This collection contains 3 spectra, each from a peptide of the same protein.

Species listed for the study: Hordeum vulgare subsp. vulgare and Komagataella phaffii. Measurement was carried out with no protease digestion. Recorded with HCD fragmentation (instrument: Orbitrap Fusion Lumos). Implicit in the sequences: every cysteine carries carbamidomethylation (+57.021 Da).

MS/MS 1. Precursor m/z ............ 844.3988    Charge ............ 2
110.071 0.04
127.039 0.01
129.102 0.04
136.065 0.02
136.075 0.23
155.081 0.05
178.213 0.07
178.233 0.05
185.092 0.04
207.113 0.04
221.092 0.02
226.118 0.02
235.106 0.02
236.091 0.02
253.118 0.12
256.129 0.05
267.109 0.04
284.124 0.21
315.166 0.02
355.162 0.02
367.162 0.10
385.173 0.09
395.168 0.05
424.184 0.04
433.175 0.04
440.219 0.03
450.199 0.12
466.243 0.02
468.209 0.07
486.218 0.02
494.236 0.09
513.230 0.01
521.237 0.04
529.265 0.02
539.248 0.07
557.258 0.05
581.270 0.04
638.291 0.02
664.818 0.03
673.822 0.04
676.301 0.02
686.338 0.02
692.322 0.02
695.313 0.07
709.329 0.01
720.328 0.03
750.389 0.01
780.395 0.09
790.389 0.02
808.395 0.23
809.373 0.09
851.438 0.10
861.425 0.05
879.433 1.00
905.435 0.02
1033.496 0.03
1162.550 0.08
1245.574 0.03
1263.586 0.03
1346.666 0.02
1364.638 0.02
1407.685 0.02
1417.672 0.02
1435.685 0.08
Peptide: HEGAVSGGLAPGETTAYA [very high]
Ions assigned: 110.071: imm(H), 136.075: imm(Y), 155.081: internal PG, 226.118: internal APG, 235.106: y2-H2O, 253.118: y2, 267.109: b2, 284.124: internal PGE, 315.166: internal GAVS, 355.162: internal APGE, 385.173: internal PGET, 395.168: b4, 440.219: b10(2+), 466.243: a5, 486.218: internal PGETT, 494.236: b5, 557.258: internal PGETTA, 581.270: b6, 638.291: b7, 673.822: b15-H2O(2+), 695.313: b8, 790.389: b9-H2O, 808.395: b9, 809.373: y8, 851.438: a10, 861.425: b10-H2O, 879.433: b10, 1033.496: b12, 1162.550: b13, 1245.574: b14-H2O, 1263.586: b14, 1346.666: y15-H2O, 1364.638: b15, 1407.685: a16, 1417.672: b16-H2O, 1435.685: b16

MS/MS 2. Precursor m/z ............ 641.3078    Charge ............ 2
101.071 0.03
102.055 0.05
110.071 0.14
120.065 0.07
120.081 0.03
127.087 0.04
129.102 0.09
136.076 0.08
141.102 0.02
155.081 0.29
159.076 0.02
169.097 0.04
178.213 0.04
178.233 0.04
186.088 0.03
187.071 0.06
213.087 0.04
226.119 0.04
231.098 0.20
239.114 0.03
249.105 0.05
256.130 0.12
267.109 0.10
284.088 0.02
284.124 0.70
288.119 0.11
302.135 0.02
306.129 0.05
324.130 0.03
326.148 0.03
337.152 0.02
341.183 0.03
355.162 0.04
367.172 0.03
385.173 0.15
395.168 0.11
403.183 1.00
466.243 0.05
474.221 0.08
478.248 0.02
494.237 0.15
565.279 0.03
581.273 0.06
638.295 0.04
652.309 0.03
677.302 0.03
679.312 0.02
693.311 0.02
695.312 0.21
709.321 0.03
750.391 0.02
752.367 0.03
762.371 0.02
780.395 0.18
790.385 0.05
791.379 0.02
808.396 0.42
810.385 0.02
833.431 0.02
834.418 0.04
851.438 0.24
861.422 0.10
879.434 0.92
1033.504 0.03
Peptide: HEGAVSGGLAPGET [very high]
Ions assigned: 102.055: y1-H2O, 110.071: imm(H), 120.065: y1, 127.087: internal PG-CO, 141.102: internal AP-CO, 155.081: internal PG, 159.076: internal EG-CO, 169.097: internal AP, 187.071: internal EG, 226.119: internal APG, 231.098: y2-H2O, 239.114: a2, 249.105: y2, 267.109: b2, 284.124: internal PGE, 288.119: y3-H2O, 306.129: y3, 324.130: b3, 355.162: internal APGE, 367.172: a4, 385.173: y4-H2O, 395.168: b4, 403.183: y4, 466.243: a5, 474.221: y5, 494.237: b5, 581.273: b6, 638.295: b7, 677.302: b8-H2O, 695.312: b8, 790.385: b9-H2O, 808.396: b9, 851.438: a10, 861.422: b10-H2O, 879.434: b10, 1033.504: b12

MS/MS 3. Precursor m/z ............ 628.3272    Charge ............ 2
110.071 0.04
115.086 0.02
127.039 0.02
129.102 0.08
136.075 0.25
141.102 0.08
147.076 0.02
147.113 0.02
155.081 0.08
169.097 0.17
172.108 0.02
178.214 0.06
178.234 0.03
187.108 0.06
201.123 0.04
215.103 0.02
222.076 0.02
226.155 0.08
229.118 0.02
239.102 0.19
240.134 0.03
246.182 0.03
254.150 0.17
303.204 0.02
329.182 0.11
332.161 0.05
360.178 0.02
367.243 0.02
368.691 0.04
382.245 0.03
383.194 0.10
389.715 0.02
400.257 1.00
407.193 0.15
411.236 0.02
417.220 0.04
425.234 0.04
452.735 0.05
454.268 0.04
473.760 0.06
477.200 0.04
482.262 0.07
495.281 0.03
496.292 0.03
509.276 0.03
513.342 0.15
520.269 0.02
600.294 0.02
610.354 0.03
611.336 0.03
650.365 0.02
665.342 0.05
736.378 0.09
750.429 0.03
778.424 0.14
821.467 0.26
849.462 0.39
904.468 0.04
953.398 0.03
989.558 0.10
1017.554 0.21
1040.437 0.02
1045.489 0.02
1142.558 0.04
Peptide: IPREPGQAPAYG [very high]
Ions assigned: 136.075: imm(Y), 239.102: y2, 240.134: internal APA, 332.161: internal PAY, 367.243: b3, 389.715: b7(2+), 407.193: y4, 425.234: b8(2+), 473.760: b9(2+), 496.292: b4, 509.276: b10(2+), 650.365: b6, 665.342: internal PREPGQ, 750.429: a7, 778.424: b7, 821.467: a8, 849.462: b8, 989.558: a10, 1017.554: b10, 1142.558: y11

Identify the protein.
Dehydrin 11 (dhn11, Q9ZTR8, Hordeum vulgare).

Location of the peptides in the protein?
IPREPGQAPAYG (32-43), HEGAVSGGLAPGET (88-101), HEGAVSGGLAPGETTAYA (88-105).

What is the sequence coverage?
They cover 30 of 232 residues (13%).